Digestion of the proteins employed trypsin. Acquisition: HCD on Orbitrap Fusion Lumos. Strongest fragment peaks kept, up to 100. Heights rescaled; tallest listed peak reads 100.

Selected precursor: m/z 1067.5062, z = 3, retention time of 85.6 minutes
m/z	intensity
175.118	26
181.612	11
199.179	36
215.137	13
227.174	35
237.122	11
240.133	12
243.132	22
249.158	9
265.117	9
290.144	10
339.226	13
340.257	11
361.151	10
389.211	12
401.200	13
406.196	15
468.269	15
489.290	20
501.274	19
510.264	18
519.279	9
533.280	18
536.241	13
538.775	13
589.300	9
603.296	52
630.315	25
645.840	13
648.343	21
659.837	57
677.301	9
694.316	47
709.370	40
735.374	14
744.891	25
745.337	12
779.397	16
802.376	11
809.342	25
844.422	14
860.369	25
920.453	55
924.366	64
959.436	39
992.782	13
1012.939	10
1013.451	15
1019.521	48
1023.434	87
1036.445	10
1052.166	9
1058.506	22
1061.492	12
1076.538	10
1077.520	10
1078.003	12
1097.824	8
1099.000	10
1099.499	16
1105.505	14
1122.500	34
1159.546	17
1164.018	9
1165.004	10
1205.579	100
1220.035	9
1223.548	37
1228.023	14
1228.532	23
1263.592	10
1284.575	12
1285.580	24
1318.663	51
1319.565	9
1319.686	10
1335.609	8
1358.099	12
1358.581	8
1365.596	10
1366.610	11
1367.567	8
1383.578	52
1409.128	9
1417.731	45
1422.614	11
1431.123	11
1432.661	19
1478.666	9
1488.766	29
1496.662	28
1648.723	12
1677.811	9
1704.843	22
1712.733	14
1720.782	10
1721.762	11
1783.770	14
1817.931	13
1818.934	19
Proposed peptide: RGTSVFSGQVGELVASELC[+57.0215]TVVDDGTM[+15.9949]VDR
Est. probability: 99%
Mods: carbamidomethylation on C19 and oxidation on M27
Mass error: -4.9 ppm
Matched intensity: 67%
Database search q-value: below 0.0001
Observed mass: 3199.497 Da
Assignments:
* 175.118 = y1
* 290.144 = y2
* 389.211 = y3
* 536.241 = y4
* 694.316 = y6
* 809.342 = y7
* 924.366 = y8
* 1023.434 = y9
* 1122.500 = y10
* 1223.548 = y11
* 1383.578 = y12
* 1496.662 = y13
* 1712.733 = y15
* 1783.770 = y16
* 501.274 = b5
* 648.343 = b6
* 735.374 = b7
* 920.453 = b9
* 1019.521 = b10
* 510.264 = b10++
* 1076.538 = b11
* 538.775 = b11++
* 1205.579 = b12
* 603.296 = b12++
* 1318.663 = b13
* 659.837 = b13++
* 1417.731 = b14
* 709.370 = b14++
* 1488.766 = b15
* 744.891 = b15++
* 1704.843 = b17
* 1817.931 = b18
* 630.315 = y6-CH4SO
* 745.337 = y7-CH4SO
* 860.369 = y8-CH4SO
* 959.436 = y9-CH4SO
* 1058.506 = y10-CH4SO
* 1159.546 = y11-CH4SO
* 1432.661 = y13-CH4SO
* 779.397 = b16-H2O++
* 1061.492 = precursor-H2O+++
* 215.137 = int EL-CO
* 243.132 = int EL
* 361.151 = int C[+57.0215]TV
* 401.200 = int ASEL
* 1818.934 = b18 iso1